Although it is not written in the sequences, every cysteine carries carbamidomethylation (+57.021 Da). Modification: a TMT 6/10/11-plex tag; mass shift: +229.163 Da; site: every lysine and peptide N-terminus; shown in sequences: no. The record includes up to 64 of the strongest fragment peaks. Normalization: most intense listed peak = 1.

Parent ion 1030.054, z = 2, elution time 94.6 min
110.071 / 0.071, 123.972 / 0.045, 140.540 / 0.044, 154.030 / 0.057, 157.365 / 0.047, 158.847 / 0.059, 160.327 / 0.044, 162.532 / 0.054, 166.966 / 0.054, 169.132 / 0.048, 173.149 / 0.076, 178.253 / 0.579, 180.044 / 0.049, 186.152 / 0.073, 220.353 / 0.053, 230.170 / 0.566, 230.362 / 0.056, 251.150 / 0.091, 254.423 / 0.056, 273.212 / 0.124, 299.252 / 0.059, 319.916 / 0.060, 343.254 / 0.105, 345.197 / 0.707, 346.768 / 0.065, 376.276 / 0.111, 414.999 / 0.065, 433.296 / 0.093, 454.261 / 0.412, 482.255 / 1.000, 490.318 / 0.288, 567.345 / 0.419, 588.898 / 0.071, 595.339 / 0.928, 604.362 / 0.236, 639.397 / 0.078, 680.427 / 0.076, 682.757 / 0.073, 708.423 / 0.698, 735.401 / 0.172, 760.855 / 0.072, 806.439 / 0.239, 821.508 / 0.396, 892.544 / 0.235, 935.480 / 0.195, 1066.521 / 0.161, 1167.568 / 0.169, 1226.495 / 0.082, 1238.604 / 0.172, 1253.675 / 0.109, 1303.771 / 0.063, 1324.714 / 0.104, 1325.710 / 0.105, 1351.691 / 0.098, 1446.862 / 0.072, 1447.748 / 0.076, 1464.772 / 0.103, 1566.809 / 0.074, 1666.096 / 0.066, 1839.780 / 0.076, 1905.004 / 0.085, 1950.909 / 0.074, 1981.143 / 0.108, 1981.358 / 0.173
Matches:
- DHLLLATMEAMNGGK (prob. 99%)
Elemental formula: C83[13C]8H153N21[15N]2O26S2
Monoisotopic mass: 2058.1008 Da
Explained intensity: 73%
Bonds covered: 14 of 14
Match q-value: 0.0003
From protein: Aldehyde dehydrogenase 1A1 (ALDH1A1, P48644)
Taxon: Bos taurus
Measured neutral mass: 2058.093 Da
Order taken from the database: none
Matched peaks:
  110.071 imm. H
  230.170 tag ion
  251.150 internal-HL
  345.197 b1+
  376.276 y1+
  433.296 y2+
  454.261 a2+
  482.255 b2+
  490.318 y3+
  567.345 a3+
  595.339 b3+
  604.362 y4+
  680.427 a4+
  708.423 b4+
  735.401 y5+
  806.439 y6+
  821.508 b5+
  892.544 b6+
  935.480 y7+
  1066.521 y8+
  1167.568 y9+
  1238.604 y10+
  1253.675 b9+
  1324.714 b10+
  1325.710 b10+ isotope
  1351.691 y11+
  1447.748 y12-NH3+
  1464.772 y12+

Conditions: Species in the dataset: Homo sapiens and Bos taurus. Experimental condition: material: eye lens; extract: tryptic peptides, high-pH reversed-phase fraction; fraction: 4. Peptides were produced with trypsin as the protease. MS2 spectra: HCD, acquired on Orbitrap Fusion Lumos.